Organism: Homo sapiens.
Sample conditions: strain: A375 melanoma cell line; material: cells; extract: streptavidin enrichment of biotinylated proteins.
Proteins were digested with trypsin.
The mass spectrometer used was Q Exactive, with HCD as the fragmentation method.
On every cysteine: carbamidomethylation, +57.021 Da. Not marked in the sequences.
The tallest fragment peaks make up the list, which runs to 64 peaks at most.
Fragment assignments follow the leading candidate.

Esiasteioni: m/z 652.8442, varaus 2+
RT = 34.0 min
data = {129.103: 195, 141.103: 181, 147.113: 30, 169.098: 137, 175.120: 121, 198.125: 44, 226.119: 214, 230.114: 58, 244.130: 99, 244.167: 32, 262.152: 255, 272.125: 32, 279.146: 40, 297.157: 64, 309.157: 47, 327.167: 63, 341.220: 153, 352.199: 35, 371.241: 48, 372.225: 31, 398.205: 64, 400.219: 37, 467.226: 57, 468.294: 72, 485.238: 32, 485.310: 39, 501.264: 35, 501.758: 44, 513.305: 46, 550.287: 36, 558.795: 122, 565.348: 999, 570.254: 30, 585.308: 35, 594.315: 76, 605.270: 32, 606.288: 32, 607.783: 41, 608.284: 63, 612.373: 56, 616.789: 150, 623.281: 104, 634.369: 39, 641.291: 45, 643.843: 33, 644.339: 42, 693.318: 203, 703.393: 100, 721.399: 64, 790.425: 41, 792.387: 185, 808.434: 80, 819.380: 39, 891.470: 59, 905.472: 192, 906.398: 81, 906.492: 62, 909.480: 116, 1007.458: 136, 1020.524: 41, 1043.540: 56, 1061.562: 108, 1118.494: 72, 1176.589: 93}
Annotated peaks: 175.120 [y1], 226.119 [b2-H2O], 244.130 [b2], 262.152 [y2], 272.125 [internal DGV], 372.225 [a4], 400.219 [b4], 485.310 [a5], 513.305 [b5], 606.288 [y5], 612.373 [b6], 643.843 [parent-H2O++], 644.339 [parent-NH3++], 693.318 [y6], 792.387 [y7], 905.472 [y8], 1043.540 [b10], 1061.562 [y10], 1176.589 [y11]
Candidate: KDGVLVSTQDSR (very high)
Formula: C53H93N17O21 | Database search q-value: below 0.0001 | Source protein: Roundabout homolog 1 (ROBO1, Q9Y6N7) | Precursor neutral mass: 1303.674 Da